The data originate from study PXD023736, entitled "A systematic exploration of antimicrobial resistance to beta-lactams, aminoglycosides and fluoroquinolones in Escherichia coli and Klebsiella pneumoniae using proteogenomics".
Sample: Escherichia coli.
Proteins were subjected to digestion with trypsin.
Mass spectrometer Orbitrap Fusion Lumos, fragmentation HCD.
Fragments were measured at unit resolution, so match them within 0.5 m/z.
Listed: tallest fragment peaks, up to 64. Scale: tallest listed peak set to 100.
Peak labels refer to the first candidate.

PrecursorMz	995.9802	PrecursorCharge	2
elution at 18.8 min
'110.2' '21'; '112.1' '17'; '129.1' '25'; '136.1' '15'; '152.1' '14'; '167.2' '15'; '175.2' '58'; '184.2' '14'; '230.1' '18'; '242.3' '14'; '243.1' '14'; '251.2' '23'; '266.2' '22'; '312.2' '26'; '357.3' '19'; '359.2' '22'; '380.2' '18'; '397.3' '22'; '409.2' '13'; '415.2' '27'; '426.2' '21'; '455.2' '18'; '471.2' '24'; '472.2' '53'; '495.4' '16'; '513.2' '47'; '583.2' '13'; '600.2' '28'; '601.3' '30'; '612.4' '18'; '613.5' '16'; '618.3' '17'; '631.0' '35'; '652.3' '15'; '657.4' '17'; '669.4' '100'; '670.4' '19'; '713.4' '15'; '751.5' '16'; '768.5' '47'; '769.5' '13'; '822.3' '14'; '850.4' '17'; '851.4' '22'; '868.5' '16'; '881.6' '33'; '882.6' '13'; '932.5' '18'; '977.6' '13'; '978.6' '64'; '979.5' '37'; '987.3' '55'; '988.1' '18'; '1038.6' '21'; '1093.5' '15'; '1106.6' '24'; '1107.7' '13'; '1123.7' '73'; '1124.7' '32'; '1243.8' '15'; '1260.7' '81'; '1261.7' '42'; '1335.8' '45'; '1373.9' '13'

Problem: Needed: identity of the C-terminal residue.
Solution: Arginine, R.

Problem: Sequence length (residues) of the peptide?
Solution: Residue count: 17.

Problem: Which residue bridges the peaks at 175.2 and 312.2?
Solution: Taking the difference yields 137.0, in agreement with histidine (H), residue mass 137.1.

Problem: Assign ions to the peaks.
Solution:
175.2: y1
312.2: y2
426.2: y3
513.2: y4
612.4: y5
669.4: y6
768.5: y7
881.6: y8
1123.7: y10
1260.7: y11
631.0: y11++
1373.9: y12
618.3: b5
868.5: b7
409.2: y3-NH3
495.4: y4-H2O
652.3: y6-NH3
977.6: y9-H2O
1106.6: y10-NH3
243.1: b2-NH3
357.3: b3-NH3
471.2: b4-H2O
472.2: b4-NH3
600.2: b5-H2O
601.3: b5-NH3
713.4: b6-H2O
850.4: b7-H2O
851.4: b7-NH3
1093.5: b9-NH3
978.6: y9-NH3 or b8-H2O
987.3: precursor-H2O++
110.2: immonium H
670.4: y6 M+1
769.5: y7 M+1
882.6: y8 M+1
1107.7: y10-NH3 M+1
1124.7: y10 M+1
1261.7: y11 M+1

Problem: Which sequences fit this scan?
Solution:
1. QMNDEIHQNLVGVSNHR | confident, 99%

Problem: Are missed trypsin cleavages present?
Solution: Zero.

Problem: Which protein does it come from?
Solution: Pyruvate formate-lyase 1-activating enzyme (pflA, P0A9N6), residues 133 to 149.